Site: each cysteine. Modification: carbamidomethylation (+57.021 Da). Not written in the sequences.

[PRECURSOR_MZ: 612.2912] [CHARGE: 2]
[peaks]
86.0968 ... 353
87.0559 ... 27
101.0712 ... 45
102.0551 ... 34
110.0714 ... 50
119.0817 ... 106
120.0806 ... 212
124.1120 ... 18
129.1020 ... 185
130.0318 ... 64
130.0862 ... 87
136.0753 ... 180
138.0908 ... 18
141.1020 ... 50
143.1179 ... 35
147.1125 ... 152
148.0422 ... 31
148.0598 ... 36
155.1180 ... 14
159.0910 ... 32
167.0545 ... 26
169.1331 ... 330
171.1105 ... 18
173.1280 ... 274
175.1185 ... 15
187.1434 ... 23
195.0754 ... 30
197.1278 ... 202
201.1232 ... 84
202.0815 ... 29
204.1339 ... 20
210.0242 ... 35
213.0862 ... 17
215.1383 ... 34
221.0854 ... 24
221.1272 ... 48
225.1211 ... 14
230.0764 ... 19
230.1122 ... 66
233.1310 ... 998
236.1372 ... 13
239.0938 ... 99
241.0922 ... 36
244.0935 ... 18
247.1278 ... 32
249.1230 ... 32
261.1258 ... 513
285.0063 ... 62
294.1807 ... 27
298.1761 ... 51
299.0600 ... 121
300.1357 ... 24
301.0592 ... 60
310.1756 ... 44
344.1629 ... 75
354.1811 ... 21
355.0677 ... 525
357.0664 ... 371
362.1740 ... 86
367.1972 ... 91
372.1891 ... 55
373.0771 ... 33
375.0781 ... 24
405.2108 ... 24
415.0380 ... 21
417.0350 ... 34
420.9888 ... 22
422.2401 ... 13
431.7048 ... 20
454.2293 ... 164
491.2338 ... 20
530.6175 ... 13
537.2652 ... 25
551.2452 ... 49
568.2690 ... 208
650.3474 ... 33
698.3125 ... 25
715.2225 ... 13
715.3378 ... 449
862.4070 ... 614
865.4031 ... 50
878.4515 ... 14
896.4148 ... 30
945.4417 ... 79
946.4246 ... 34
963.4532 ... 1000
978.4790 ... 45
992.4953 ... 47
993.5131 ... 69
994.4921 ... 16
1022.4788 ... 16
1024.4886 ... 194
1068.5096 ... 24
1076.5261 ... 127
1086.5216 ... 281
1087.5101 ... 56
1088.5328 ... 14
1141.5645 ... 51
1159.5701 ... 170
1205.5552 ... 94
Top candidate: M[Oxidation]LTFFNSGYK
Probability: 99%
PTMs: oxidation on M1
Formula: C57H82N12O16S
Intensity explained: 59%
Backbone bonds with an ion: 9 of 9
Order taken from the database: none
Peak labels:
immonium L/I 86.0968
immonium N 87.0559
immonium F 120.0806
y1-H2O 129.1020
y1-NH3 130.0862
immonium Y 136.0753
y1 147.1125
LT-CO internal 187.1434
b2-CH4SO 197.1278
NS internal 202.0815
LT internal 215.1383
TF-CO internal 221.1272
a2 233.1310
TF internal 249.1230
b2 261.1258
b3-CH4SO 298.1761
y2 310.1756
b3-H2O 344.1629
b3 362.1740
y3 367.1972
y7²⁺ 431.7048
y4 454.2293
b4-H2O 491.2338
y5-NH3 551.2452
y5 568.2690
y6-NH3 698.3125
y6 715.3378
y7 862.4070
y8-H2O 945.4417
y8-NH3 946.4246
y8 963.4532
y9 1076.5261

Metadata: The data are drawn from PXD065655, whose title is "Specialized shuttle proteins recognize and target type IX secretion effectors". Biological source: Flavobacterium johnsoniae. Recorded for this sample: strain: CJ1827 (streptomycin-resistant derivative of ATCC 17061); material: cell lysate; medium: Casitone Yeast Extract (CYE); extract: anti-GFP co-immunoprecipitation after DSSO cross-linking. Proteins were subjected to digestion with trypsin. Recorded on Q Exactive Plus. Processing: isotope clusters collapsed and converted to charge 1; other peaks left as measured.